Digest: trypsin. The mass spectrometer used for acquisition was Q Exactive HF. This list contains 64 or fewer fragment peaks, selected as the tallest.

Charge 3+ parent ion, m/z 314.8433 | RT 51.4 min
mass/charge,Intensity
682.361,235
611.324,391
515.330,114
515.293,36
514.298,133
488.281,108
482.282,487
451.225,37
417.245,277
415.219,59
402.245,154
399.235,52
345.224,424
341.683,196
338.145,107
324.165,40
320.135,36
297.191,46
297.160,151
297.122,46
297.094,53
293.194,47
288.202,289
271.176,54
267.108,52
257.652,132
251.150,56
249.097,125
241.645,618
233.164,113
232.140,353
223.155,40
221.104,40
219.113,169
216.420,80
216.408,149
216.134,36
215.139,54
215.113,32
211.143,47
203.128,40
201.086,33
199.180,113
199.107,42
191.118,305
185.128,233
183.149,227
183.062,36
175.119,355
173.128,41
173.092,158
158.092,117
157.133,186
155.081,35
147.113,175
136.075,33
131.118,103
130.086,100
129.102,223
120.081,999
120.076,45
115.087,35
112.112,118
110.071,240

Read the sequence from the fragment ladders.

The precursor sits at m/z 314.8433 with charge 3+, so the neutral mass is 941.508 Da.

y ions read from the C-terminal end; the starting point is water plus a proton (19.018):
y1 175.119: +156.101 = R
y2 232.140: +57.021 = G
y3 345.224: +113.084 = L/I
y4 482.282: +137.058 = H
y5 611.324: +129.042 = E
y6 682.361: +71.037 = A
Gap between the last y ion and the whole peptide (MH+): 260.15 = a gap that fits F + L/I (order open)

Partial sequence: [260.15]AEHLGR. Leu and Ile weigh the same, so both are written L.

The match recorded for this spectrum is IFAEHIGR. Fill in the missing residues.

260.15: IF, 260.152 by calculation
The peptide's calculated mass is 941.508 Da.

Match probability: 0.99
Assignments: 110.071: immonium H; 120.081: immonium F; 158.092: y1-NH3; 173.092: internal AE-CO; 175.119: y1; 191.118: internal FA-CO; 201.086: internal AE; 215.113: y2-NH3; 219.113: internal FA; 223.155: internal HI-CO; 232.140: y2; 233.164: a2; 241.645: y4^2+; 249.097: internal EH-H2O; 251.150: internal HI; 267.108: internal EH; 297.160: y5-H2O^2+; 320.135: internal AEH-H2O; 338.145: internal AEH; 341.683: y6^2+; 345.224: y3; 415.219: y7^2+; 451.225: internal AEHI; 482.282: y4; 611.324: y5; 682.361: y6